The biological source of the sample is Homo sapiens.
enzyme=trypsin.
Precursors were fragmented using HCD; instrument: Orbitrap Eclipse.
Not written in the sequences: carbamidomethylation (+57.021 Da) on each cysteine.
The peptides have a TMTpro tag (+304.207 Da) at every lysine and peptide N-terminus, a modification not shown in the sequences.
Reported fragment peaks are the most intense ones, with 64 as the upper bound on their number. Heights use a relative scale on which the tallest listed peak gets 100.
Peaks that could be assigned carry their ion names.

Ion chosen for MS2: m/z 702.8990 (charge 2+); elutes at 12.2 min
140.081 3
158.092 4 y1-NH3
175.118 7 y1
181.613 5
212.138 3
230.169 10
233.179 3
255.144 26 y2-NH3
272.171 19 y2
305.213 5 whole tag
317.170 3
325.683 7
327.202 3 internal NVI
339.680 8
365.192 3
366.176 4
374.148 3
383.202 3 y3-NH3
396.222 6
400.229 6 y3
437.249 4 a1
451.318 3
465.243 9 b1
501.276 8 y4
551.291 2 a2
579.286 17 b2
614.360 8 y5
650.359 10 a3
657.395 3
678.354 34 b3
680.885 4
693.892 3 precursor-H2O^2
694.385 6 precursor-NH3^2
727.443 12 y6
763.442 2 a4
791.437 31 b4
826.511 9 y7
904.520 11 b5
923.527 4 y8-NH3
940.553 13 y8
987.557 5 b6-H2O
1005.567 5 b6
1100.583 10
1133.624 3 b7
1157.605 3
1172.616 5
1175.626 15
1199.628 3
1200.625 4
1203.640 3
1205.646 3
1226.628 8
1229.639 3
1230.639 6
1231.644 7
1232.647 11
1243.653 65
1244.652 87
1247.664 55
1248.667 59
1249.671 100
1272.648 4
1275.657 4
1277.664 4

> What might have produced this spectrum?
CNVIITQPR (confidence 99%)

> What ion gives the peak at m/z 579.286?
Ion b2 is the peak at m/z 579.286: the first 2 residues (CN), charge 1+.